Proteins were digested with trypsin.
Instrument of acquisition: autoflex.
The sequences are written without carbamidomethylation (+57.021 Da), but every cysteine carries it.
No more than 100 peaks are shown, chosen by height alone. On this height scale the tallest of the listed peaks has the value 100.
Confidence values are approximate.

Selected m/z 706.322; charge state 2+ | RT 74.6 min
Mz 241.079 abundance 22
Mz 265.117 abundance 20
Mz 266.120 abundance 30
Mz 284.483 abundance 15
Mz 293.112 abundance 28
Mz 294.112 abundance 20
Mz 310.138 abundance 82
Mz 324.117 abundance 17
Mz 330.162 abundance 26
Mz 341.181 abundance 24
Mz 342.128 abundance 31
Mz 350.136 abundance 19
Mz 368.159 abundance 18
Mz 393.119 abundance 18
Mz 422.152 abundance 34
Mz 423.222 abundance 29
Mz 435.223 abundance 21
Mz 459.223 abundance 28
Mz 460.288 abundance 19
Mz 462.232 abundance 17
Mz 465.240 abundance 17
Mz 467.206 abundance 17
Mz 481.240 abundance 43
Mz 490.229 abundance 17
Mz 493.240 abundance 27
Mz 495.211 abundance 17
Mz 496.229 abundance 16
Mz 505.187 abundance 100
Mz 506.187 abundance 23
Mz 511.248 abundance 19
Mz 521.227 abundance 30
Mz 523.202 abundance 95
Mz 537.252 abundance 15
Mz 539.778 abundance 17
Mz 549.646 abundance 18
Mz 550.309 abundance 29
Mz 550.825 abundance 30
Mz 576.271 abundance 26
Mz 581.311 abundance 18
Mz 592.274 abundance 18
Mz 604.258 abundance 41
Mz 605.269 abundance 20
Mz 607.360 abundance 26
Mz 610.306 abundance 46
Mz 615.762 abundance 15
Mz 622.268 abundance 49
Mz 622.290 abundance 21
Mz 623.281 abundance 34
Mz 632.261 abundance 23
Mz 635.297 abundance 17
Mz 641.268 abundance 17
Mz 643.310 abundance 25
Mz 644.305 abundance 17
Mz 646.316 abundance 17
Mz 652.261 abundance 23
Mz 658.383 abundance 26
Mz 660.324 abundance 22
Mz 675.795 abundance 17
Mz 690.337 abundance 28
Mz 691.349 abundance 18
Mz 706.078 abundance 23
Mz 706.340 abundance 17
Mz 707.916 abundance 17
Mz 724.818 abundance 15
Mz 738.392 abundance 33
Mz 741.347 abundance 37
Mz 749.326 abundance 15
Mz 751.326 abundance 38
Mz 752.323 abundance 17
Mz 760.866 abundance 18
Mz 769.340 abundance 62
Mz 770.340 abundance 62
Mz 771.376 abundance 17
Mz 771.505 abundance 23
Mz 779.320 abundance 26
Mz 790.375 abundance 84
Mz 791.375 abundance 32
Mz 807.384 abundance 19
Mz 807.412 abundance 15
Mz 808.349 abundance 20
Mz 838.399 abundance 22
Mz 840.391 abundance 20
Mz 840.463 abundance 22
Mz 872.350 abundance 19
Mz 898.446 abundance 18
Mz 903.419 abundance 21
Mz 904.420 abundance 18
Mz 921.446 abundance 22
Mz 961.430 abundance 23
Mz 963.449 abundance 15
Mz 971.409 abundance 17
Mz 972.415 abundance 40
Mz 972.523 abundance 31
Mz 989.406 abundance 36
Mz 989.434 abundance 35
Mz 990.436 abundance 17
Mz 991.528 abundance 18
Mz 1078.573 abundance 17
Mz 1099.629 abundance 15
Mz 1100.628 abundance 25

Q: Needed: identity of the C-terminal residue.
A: Y (tyrosine).

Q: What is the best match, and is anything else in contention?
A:
#1 YEETVFYGLQY (secure, 99%)

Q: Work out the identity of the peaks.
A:
310.14 → y2
423.22 → y3
643.31 → y5
790.38 → y6
293.11 → b2
422.15 → b3
523.20 → b4
622.27 → b5
769.34 → b6
989.43 → b8
462.23 → y4-H2O
505.19 → b4-H2O
604.26 → b5-H2O
751.33 → b6-H2O
971.41 → b8-H2O
265.12 → a2
741.35 → a6
961.43 → a8
330.16 → internal ETV
368.16 → internal FYG
481.24 → internal FYGL
506.19 → b4-H2O iso1
752.32 → b6-H2O iso1
770.34 → b6 iso1
791.38 → y6 iso1
990.44 → b8 iso1

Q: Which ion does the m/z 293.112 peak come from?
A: m/z 293.112 is due to b2, that is, the first 2 residues (YE), charge 1+.

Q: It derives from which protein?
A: Nicotinamide phosphoribosyltransferase (NAMPT, P43490), residues 54 to 64.

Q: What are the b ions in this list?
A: b2, b3, b4, b5, b6 and b8.